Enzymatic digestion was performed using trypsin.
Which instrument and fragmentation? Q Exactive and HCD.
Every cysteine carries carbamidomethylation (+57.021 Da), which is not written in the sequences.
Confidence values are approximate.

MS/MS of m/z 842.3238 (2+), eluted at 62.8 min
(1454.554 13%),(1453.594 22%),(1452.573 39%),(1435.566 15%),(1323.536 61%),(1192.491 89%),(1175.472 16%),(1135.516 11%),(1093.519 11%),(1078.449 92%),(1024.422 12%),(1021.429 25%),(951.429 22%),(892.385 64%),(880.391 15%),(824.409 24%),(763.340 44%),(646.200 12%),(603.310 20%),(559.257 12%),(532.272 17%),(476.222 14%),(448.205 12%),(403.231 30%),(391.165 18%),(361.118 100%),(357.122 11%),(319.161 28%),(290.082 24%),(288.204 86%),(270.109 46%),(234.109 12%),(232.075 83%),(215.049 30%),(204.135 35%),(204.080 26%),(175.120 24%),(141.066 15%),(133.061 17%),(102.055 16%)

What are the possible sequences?
ACEMNGEECAEDLR
Probability: 99%

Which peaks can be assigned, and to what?
175.120 (y1 +R), 288.204 (y2 +L), 403.231 (y3 +D), 532.272 (y4 +E), 603.310 (y5 +A), 763.340 (y6 +C), 892.385 (y7 +E), 1021.429 (y8 +E), 1078.449 (y9 +G), 1192.491 (y10 +N), 1323.536 (y11 +M), 1452.573 (y12 +E), 232.075 (b2 +AC), 361.118 (b3 +E), 1175.472 (y10-NH3), 646.200 (b6-NH3), 204.080 (a2), 290.082 (internal-CE), 102.055 (immonium E)

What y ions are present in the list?
y1, y2, y3, y4, y5, y6, y7, y8, y9, y10, y11 and y12.

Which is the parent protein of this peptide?
DNA-binding protein Ikaros (IKZF1, O42410, Gallus gallus), residues 70 to 83 (other genes whose proteins hold it: 7).

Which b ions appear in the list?
b2 and b3.

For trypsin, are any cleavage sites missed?
None were missed.